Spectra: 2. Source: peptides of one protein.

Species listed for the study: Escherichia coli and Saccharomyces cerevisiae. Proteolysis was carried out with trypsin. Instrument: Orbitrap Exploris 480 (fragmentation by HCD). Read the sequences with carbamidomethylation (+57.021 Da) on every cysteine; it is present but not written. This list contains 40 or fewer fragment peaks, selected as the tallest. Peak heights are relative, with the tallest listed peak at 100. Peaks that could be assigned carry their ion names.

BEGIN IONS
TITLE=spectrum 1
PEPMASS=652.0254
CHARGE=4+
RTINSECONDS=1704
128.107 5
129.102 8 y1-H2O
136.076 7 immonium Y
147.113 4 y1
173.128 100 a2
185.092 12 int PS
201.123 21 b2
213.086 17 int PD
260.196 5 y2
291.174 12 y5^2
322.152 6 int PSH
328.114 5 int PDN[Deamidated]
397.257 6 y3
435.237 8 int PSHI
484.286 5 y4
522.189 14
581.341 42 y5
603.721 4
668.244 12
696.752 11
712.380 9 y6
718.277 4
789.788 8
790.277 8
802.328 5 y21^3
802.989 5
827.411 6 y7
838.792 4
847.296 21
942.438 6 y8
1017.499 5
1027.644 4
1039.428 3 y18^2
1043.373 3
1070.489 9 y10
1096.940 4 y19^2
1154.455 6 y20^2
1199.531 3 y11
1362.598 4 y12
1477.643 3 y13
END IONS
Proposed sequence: TVPDN[Deamidated]GNYEHDYEGADDMPSHIK (0.95)

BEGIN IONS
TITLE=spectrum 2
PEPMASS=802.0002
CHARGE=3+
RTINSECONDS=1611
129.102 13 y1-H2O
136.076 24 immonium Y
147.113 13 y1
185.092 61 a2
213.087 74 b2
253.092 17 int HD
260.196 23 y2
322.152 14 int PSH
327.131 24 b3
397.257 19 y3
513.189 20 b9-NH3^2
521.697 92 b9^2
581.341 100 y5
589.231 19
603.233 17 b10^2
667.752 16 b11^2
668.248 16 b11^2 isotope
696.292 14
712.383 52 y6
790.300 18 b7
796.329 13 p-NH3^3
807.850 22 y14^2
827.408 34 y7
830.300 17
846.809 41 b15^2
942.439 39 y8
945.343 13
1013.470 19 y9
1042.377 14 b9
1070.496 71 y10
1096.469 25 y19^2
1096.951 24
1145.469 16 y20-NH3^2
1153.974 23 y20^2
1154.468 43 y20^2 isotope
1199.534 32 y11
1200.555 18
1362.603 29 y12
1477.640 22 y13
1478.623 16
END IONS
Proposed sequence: PDNGNYEHDYEGADDMPSHIK (0.99)

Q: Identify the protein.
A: UPF0047 protein YjbQ (yjbQ, P0AF49, Escherichia coli).

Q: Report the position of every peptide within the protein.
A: TVPDNGNYEHDYEGADDMPSHIK (70-92), PDNGNYEHDYEGADDMPSHIK (72-92).

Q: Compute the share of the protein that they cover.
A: Coverage 17% (23/138 residues).